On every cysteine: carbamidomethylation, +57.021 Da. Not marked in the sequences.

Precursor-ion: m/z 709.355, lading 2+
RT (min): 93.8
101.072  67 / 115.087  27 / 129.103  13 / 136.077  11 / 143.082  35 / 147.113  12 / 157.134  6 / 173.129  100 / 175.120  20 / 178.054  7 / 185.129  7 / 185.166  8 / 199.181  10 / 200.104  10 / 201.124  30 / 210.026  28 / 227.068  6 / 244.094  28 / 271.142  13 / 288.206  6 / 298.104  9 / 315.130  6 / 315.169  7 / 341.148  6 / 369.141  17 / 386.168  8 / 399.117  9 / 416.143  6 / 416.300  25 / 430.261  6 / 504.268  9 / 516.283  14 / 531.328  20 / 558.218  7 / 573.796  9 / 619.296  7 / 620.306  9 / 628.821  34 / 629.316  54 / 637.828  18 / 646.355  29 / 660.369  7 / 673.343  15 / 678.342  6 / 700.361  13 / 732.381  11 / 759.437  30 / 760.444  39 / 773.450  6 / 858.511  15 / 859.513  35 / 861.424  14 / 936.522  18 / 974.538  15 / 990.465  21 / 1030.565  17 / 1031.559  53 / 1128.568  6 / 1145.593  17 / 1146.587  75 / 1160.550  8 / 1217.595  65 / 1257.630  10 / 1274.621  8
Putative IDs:
#1 TVGGLEELDDEIK: 0.99
Elemental formula: C60H100N14O25
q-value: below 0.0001
Measured neutral mass: 1416.695 Da
Order not shown by the fragments: T1-V2, D10-I12
Explained peaks:
101.072  67 = none / 115.087  27 = none / 129.103  13 = y(1)-H2O / 136.077  11 = none / 143.082  35 = none / 147.113  12 = y(1) / 157.134  6 = none / 173.129  100 = a(2) / 175.120  20 = none / 178.054  7 = none / 185.129  7 = none / 185.166  8 = none / 199.181  10 = none / 200.104  10 = none / 201.124  30 = b(2) / 210.026  28 = none / 227.068  6 = none / 244.094  28 = none / 271.142  13 = none / 288.206  6 = none / 298.104  9 = none / 315.130  6 = none / 315.169  7 = b(4) / 341.148  6 = none / 369.141  17 = none / 386.168  8 = none / 399.117  9 = none / 416.143  6 = none / 416.300  25 = none / 430.261  6 = none / 504.268  9 = y(4) / 516.283  14 = none / 531.328  20 = none / 558.218  7 = none / 573.796  9 = none / 619.296  7 = y(5) / 620.306  9 = none / 628.821  34 = none / 629.316  54 = none / 637.828  18 = none / 646.355  29 = none / 660.369  7 = none / 673.343  15 = none / 678.342  6 = none / 700.361  13 = precursor-H2O 2+ / 732.381  11 = y(6) / 759.437  30 = none / 760.444  39 = none / 773.450  6 = none / 858.511  15 = none / 859.513  35 = none / 861.424  14 = y(7) / 936.522  18 = none / 974.538  15 = none / 990.465  21 = y(8) / 1030.565  17 = none / 1031.559  53 = none / 1128.568  6 = none / 1145.593  17 = none / 1146.587  75 = none / 1160.550  8 = none / 1217.595  65 = y(11) / 1257.630  10 = none / 1274.621  8 = none

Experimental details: The peptides come from proteins digested with trypsin. Instrument | Q Exactive.